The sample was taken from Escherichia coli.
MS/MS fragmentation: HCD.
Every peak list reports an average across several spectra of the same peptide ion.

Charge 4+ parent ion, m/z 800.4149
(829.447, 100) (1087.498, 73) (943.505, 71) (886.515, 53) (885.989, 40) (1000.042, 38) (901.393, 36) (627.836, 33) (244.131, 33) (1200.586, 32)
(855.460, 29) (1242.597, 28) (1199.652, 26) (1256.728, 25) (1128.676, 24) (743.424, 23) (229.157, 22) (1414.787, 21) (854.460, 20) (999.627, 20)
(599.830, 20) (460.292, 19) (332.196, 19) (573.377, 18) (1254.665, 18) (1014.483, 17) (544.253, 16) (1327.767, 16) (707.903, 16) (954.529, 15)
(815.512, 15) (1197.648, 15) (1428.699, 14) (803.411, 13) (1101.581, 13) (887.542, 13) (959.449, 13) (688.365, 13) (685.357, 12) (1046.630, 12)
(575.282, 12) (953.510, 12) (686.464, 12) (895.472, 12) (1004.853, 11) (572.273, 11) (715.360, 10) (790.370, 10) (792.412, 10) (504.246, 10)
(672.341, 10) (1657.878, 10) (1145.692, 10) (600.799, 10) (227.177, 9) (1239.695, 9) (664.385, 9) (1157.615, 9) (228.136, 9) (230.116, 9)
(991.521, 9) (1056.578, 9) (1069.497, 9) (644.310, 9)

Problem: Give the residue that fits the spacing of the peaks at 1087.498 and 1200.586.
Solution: Measured gap 113.088 versus residue mass 113.084: a match to leucine or isoleucine (L/I).

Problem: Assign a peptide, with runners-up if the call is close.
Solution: SVN[Deamidated]DVKADEQILDIGDASAQELAEILKNAK (confidence 99%)

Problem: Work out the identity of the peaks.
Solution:
m/z 227.177: internal IL
m/z 230.116: internal ASA
m/z 332.196: y3
m/z 460.292: y4
m/z 544.253: b10++
m/z 573.377: y5
m/z 600.799: b11++
m/z 664.385: y12++
m/z 686.464: y6
m/z 707.903: y13++
m/z 715.360: b7
m/z 743.424: y14++
m/z 792.412: y15-NH3++
m/z 815.512: y7
m/z 829.447: y16++
m/z 885.989: y17++
m/z 943.505: y18++
m/z 959.449: b9
m/z 991.521: y19-NH3++
m/z 999.627: y9
m/z 1000.042: y19++
m/z 1004.853: y28+++
m/z 1056.578: y20++
m/z 1069.497: b10-H2O
m/z 1087.498: b10
m/z 1128.676: y10
m/z 1200.586: b11
m/z 1239.695: y11-NH3
m/z 1256.728: y11
m/z 1327.767: y12
m/z 1414.787: y13
m/z 1428.699: b13
m/z 1657.878: y16

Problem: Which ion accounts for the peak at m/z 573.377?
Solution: The ion observed at m/z 573.377 is y5. It represents the last 5 residues (LKNAK), charge 1+.

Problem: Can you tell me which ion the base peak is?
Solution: mz=829.447; ion=y16++; description=the last 16 residues (GDASAQELAEILKNAK), charge 2+

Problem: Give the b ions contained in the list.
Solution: b7, b9, b10, b11 and b13.

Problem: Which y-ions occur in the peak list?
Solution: y3, y4, y5, y6, y7, y9, y10, y11, y12, y13, y14, y16, y17, y18, y19, y20 and y28.